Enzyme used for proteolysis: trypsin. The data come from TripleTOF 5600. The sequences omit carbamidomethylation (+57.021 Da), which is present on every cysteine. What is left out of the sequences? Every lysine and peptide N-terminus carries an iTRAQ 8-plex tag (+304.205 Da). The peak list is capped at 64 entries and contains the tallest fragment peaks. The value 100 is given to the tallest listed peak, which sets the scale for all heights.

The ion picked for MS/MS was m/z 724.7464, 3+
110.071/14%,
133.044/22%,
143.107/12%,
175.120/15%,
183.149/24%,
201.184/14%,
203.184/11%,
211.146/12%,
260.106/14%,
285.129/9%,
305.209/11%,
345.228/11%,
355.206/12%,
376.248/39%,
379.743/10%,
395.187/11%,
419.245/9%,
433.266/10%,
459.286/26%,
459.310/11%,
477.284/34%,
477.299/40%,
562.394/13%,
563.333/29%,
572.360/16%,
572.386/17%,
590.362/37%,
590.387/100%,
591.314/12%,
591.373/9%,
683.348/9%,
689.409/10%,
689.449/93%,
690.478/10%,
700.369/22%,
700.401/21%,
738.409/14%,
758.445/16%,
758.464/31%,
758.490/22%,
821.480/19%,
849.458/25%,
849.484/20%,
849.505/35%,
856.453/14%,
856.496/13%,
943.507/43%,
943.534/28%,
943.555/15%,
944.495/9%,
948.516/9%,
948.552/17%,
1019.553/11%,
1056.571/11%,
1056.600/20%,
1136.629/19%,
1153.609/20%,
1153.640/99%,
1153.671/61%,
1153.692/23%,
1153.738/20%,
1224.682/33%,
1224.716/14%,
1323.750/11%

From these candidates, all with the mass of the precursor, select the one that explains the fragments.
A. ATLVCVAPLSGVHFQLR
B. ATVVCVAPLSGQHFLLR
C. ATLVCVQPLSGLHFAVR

Selected: A, ATLVCVAPLSGVHFQLR. Ion types: b and y; matched: 14 for A, 3 for B and 10 for C.

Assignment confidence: near certain, 99%
Assignments:
110.071,immonium H
133.044,immonium C(cam)
175.120,y1
183.149,internal PL-CO
211.146,internal PL
260.106,internal VC
376.248,b1
459.286,b2-H2O
477.299,b2
562.394,a3
563.333,y4
572.360,b3-H2O
590.387,b3
689.449,b4
700.401,y5
849.484,b5
943.507,y8
948.552,b6
1056.600,y9
1136.629,y10-NH3
1153.640,y10
1224.682,y11
1323.750,y12